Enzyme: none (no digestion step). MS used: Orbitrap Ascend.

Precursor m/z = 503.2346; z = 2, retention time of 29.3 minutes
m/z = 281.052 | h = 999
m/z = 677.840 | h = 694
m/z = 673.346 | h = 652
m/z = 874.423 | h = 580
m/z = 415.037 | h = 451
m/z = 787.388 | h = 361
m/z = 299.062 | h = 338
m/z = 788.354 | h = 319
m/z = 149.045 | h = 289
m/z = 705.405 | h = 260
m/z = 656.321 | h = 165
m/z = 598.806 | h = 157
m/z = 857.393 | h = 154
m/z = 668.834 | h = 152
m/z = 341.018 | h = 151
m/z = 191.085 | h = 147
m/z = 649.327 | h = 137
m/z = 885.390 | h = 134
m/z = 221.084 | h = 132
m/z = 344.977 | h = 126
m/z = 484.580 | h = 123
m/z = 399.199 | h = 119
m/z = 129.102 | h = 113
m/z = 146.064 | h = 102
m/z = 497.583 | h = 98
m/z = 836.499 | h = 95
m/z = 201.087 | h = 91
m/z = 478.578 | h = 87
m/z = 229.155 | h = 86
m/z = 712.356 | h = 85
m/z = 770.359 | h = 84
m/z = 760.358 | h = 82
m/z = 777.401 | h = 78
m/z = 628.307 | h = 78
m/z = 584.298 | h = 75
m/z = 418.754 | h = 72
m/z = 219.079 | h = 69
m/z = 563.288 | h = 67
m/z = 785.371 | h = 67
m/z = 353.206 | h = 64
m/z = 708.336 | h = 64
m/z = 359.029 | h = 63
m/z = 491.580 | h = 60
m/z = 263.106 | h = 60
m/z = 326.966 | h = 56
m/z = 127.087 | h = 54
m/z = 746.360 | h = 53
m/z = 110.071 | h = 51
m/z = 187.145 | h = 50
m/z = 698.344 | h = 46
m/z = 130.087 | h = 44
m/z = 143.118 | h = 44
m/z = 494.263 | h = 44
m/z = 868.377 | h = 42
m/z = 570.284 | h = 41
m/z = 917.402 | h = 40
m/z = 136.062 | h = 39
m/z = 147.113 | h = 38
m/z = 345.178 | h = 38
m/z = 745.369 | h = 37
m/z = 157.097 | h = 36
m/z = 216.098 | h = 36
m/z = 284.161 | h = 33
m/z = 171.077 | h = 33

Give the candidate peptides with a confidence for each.
MSNPRAMQA
ID confidence: 99%

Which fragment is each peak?
- a2, 191.085
- y2-NH3, 201.087
- b2, 219.079
- int(PRAMQ), 584.298
- y6-NH3, 656.321
- y6, 673.346
- a7, 760.358
- y7-NH3, 770.359
- y7, 787.388
- b7, 788.354
- y8-NH3, 857.393
- y8, 874.423

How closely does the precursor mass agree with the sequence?
Calc. m/z 503.2339, error +1.5 ppm.